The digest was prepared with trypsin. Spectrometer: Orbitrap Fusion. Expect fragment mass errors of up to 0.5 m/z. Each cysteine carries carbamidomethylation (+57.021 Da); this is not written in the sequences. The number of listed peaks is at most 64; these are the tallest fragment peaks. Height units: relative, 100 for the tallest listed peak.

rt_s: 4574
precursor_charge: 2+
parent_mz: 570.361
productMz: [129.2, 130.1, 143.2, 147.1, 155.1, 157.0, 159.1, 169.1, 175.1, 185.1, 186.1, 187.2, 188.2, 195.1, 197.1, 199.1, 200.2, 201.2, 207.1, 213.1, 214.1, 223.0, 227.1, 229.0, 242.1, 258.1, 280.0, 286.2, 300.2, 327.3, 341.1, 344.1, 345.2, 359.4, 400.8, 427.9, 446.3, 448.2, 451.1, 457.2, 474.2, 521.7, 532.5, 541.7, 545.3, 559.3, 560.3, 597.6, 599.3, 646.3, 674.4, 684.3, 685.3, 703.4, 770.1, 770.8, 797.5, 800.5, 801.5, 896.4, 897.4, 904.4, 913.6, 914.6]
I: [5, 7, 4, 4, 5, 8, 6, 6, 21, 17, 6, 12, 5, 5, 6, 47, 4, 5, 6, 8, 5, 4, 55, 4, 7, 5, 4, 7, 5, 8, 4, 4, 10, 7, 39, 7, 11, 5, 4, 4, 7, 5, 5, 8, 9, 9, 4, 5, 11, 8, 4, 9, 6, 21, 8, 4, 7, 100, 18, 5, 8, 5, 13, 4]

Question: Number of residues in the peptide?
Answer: 11 amino acid residues.

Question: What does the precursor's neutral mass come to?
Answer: From (m/z − 1.00728) × 2 we get 1138.707 Da.

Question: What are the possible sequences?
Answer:
1. LLLPGSISIAR	99%

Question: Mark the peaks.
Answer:
157.0 y1-H2O
175.1 y1
199.1 a2
227.1 b2
359.4 y3
400.8 y8^2
446.3 y4
559.3 y5
560.3 y5 M+1
703.4 y7
800.5 y8
801.5 y8 M+1
913.6 y9
914.6 y9 M+1

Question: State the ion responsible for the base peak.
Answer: That peak, m/z 800.5, is y8: the last 8 residues (PGSISIAR), charge 1+.